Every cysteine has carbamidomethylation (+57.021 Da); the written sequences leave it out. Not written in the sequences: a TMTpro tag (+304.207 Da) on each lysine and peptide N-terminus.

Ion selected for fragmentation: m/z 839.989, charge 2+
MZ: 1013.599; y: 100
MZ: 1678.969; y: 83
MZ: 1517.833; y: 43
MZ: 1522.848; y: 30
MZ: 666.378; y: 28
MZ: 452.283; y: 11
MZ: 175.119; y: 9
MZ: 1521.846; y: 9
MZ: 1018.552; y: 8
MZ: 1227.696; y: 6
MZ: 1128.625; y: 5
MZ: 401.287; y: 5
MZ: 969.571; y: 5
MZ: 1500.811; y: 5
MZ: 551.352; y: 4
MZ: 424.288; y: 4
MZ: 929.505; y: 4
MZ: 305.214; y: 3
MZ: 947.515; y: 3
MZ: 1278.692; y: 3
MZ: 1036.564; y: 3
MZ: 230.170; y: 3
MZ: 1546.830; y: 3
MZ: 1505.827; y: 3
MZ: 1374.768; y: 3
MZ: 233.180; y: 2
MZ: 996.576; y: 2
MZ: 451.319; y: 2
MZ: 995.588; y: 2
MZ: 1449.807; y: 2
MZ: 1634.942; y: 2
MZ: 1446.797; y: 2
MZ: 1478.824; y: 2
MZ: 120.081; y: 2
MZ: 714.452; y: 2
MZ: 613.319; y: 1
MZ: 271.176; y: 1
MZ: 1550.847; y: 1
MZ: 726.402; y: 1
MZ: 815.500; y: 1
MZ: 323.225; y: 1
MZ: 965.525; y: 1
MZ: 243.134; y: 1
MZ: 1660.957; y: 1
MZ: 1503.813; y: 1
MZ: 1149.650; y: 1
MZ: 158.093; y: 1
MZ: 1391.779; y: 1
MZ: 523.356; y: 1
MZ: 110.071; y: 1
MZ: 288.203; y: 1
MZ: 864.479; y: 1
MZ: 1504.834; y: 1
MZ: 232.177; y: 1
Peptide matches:
  FVDPTTALELLR (prob. 99%)
Mods: only the fixed ones; Calculated mass: 1677.9626 Da; Bond coverage: 10 of 11
Matched peaks:
  120.081 Imm-F
  158.093 y1-NH3
  175.119 y1
  243.134 internal-LE
  271.176 y2-NH3
  288.203 y2
  305.214 whole tag
  401.287 y3
  424.288 a1
  452.283 b1
  523.356 a2
  551.352 b2
  613.319 internal-PTTALE
  666.378 b3
  714.452 y6
  815.500 y7
  864.479 b5
  947.515 b6-H2O
  965.525 b6
  995.588 y9-H2O
  996.576 y9-NH3
  1013.599 y9
  1018.552 b7-H2O
  1036.564 b7
  1128.625 y10
  1149.650 b8
  1227.696 y11
  1278.692 b9
  1391.779 b10
  1678.969 p

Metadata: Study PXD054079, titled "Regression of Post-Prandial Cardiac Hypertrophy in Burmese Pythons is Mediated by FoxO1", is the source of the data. Species of origin: Python bivittatus. Proteolysis was carried out with trypsin. Data acquired on Q Exactive HF-X. These are deconvoluted peaks, so an ion of higher charge, the precursor included, can appear at its 1+ m/z.